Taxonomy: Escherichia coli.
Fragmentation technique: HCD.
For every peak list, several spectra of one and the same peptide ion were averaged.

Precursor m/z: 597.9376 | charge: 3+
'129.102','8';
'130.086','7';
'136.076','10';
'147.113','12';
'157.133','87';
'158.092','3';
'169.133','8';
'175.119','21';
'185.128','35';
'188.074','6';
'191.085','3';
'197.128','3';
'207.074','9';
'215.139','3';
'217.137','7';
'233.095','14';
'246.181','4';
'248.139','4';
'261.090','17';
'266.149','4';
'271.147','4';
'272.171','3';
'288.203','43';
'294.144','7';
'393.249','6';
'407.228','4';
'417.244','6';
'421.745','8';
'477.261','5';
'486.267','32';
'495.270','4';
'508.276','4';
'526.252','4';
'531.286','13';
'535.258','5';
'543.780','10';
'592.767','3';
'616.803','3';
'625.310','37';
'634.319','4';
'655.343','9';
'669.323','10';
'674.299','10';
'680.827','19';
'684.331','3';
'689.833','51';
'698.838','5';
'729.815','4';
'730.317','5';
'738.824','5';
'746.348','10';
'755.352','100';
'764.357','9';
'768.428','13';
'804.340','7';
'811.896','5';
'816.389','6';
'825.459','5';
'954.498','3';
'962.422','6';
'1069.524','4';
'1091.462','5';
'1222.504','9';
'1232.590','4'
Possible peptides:
1. ALMEYDES(ph)LRSELR (prob. 65%)
2. ALMEYDESLRS(ph)ELR (prob. 30%)
Source protein: Small ribosomal subunit protein uS9 (rpsI, P0A7X3); Residues: 86-99; Protein's organism: Escherichia coli
Ions assigned (best match): 175.119: y1+, 288.203: y2+, 417.244: y3+, 535.258: y8++, 592.767: y9++, 674.299: y10++, 738.824: y11++, 804.340: y12++, 185.128: b2+, 158.092: y1-NH3+, 486.267: y4-H2O+, 421.745: y7-H3PO4++, 526.252: y8-H2O++, 543.780: y9-H3PO4++, 625.310: y10-H3PO4++, 689.833: y11-H3PO4++, 729.815: y11-H2O++, 730.317: y11-NH3++, 755.352: y12-H3PO4++, 811.896: y13-H3PO4++, 157.133: a2+, 233.095: internal ME-CO, 261.090: internal ME, 136.076: Y immonium